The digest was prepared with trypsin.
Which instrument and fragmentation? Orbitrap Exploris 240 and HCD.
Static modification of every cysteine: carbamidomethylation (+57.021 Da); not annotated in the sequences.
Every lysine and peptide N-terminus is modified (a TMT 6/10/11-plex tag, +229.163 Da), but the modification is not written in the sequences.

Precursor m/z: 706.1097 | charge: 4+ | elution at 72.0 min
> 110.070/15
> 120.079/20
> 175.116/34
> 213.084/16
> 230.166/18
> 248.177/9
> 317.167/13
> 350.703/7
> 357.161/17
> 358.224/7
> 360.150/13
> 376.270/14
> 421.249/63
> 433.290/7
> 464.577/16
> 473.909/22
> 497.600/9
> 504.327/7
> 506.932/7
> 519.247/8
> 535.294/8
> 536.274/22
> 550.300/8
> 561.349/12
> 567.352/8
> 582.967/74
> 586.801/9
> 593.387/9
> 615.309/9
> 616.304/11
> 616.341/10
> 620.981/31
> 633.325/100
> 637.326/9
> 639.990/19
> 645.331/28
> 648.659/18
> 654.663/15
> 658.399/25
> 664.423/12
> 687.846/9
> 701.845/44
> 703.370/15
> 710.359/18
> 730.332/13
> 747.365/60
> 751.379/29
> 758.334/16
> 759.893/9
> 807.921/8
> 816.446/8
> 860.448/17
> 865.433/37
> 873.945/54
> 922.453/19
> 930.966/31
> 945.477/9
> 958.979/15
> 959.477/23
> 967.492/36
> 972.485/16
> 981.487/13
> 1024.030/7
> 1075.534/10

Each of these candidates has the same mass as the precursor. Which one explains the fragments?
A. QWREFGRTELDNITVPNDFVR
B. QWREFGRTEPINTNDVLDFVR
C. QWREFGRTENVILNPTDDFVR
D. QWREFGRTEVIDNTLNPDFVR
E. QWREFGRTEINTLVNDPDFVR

D fits best. b and y ions with a match: 9 for A, 7 for B, 7 for C, 20 for D and 10 for E.

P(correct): 99%
Peaks accounted for:
m/z 633.325: y5
m/z 582.967: b12^3
m/z 421.249: y3
m/z 747.365: y6
m/z 873.945: b12^2
m/z 701.845: b9-NH3^2
m/z 865.433: b12-NH3^2
m/z 175.116: y1
m/z 930.966: b13^2
m/z 620.981: b13^3
m/z 751.379: b10-NH3^2
m/z 959.477: b5-NH3
m/z 473.909: b9^3
m/z 536.274: y4
m/z 120.079: imm. F
m/z 922.453: b13-NH3^2
m/z 230.166: whole tag
m/z 710.359: b9^2
m/z 860.448: y7
m/z 972.485: b14-H2O^2
m/z 213.084: internal PD
m/z 654.663: b14^3
m/z 360.150: internal PDF
m/z 981.487: b14^2
m/z 317.167: y5^2
m/z 616.304: y5-NH3
m/z 1075.534: y9
m/z 759.893: b10^2
m/z 586.801: b7-NH3^2
m/z 637.326: b8-NH3^2
m/z 615.309: y5-H2O
m/z 519.247: y4-NH3
m/z 807.921: b11-NH3^2
m/z 350.703: b3^2
m/z 358.224: b1
m/z 506.932: b10^3